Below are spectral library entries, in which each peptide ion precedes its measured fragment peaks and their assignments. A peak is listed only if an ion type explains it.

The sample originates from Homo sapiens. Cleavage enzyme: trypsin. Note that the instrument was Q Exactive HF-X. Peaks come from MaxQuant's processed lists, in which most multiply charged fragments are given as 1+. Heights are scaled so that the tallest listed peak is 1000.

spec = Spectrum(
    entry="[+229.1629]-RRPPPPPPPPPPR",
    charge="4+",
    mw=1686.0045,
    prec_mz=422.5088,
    ms2={
    112.087: (26, "R-NH3 immonium"),
    158.092: (25, "y1-NH3"),
    175.119: (113, "y1"),
    195.113: (21, "internal PP"),
    230.170: (78, "whole tag"),
    246.164: (19, "b4³⁺"),
    255.145: (41, "y2-NH3"),
    272.172: (27, "y2"),
    352.198: (35, "y3-NH3"),
    369.225: (81, "y3"),
    449.251: (15, "y4-NH3"),
    465.796: (12, "b6²⁺"),
    466.277: (159, "y4"),
    563.330: (102, "y5"),
    660.383: (15, "y6"),
    719.451: (11, "b4-NH3"),
    805.536: (106, "a5"),
    816.505: (22, "b5-NH3"),
    833.531: (785, "b5"),
    902.589: (142, "a6"),
    930.584: (1000, "b6"),
    999.642: (35, "a7"),
    1027.637: (219, "b7"),
    1124.688: (16, "b8")
}
)
Confidence: 0.99